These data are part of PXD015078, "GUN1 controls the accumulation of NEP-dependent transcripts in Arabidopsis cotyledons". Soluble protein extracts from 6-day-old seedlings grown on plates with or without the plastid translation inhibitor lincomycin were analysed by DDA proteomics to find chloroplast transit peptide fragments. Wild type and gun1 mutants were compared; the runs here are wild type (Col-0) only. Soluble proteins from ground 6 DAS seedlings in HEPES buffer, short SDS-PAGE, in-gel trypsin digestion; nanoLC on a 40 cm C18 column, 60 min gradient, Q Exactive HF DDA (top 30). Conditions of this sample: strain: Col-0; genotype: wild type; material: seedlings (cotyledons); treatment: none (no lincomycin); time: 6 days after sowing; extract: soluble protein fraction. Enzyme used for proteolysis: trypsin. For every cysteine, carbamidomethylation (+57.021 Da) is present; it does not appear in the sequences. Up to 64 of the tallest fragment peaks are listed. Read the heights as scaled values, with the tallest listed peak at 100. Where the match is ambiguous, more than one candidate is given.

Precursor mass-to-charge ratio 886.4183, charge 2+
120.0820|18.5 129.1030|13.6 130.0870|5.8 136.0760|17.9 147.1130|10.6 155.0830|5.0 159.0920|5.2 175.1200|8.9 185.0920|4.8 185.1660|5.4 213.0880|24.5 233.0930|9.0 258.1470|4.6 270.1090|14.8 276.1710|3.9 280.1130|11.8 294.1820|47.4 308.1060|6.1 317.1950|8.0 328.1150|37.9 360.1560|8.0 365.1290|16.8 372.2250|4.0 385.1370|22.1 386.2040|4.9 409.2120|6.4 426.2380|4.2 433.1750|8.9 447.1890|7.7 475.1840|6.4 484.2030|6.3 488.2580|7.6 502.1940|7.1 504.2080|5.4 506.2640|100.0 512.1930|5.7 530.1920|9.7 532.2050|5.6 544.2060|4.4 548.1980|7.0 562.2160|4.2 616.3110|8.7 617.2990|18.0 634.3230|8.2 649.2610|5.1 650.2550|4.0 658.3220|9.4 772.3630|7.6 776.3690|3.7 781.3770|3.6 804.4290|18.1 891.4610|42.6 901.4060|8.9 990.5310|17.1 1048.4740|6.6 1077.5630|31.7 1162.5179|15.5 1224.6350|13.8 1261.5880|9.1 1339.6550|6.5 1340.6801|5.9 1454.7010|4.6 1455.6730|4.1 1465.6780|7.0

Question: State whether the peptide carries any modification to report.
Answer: No, nothing to report.

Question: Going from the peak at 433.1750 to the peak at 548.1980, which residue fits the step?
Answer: They sit 115.0230 apart, and that matches aspartate (D) (residue mass 115.0269).

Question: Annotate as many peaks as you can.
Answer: {"147.1130": "y1 +K", "294.1820": "y2 +F", "409.2120": "y3 +D", "506.2640": "y4 +P", "634.3230": "y5 +Q", "804.4290": "y7 +GL", "891.4610": "y8 +S", "990.5310": "y9 +V", "1077.5630": "y10 +S", "1224.6350": "y11 +F", "1339.6550": "y12 +D", "1454.7010": "y13 +D", "776.3690": "y14²⁺ +P", "433.1750": "b4", "548.1980": "b5 +D", "129.1030": "y1-H2O", "130.0870": "y1-NH3", "276.1710": "y2-H2O", "488.2580": "y4-H2O", "616.3110": "y5-H2O", "617.2990": "y5-NH3", "530.1920": "b5-H2O", "155.0830": "internal GP", "185.0920": "internal PD-CO", "213.0880": "internal PD", "258.1470": "internal SGL", "270.1090": "internal GPD", "328.1150": "internal PDD", "360.1560": "internal PDF", "385.1370": "internal GPDD", "386.2040": "internal SGLQ", "475.1840": "internal PDDF", "562.2160": "internal PDDFS", "120.0820": "imm(F)", "136.0760": "imm(Y)"}

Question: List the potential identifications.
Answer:
1. YGPDDFSVSGLQPDFK, confident